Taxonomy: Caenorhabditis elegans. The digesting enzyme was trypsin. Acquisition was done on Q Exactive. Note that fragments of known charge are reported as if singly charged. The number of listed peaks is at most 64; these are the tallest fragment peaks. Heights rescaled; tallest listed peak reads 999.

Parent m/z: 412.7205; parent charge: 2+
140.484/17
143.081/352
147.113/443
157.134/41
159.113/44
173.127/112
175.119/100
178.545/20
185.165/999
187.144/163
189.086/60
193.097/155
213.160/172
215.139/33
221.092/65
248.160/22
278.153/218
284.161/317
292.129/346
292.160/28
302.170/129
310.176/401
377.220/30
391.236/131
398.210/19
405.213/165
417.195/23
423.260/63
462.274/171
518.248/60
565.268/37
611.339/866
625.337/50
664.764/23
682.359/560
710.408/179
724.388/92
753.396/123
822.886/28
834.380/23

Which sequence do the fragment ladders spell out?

Precursor (2+) at m/z 412.7205: neutral mass 823.426 Da.

Reading the y ions from the C-terminus, with water plus a proton (19.018) as the start:
y1 147.113: +128.095 = K
y2 278.153: +131.040 = M
y3 391.236: +113.083 = L/I
y4 462.274: +71.038 = A
y5 625.337: +163.063 = Y
y6 682.359: +57.022 = G
y7 753.396: +71.037 = A
Whole peptide (MH+) minus the last y ion: 71.04 = A

Answer: the peptide is AAGYALMK, with calculated mass 823.426 Da. The mass differences alone cannot distinguish L from I.

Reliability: very high
Peaks accounted for: 143.081 [b_2] | 147.113 [y_1] | 278.153 [y_2] | 292.129 [int(AGY)] | 391.236 [y_3] | 405.213 [int(GYAL)] | 462.274 [y_4] | 625.337 [y_5] | 682.359 [y_6] | 753.396 [y_7]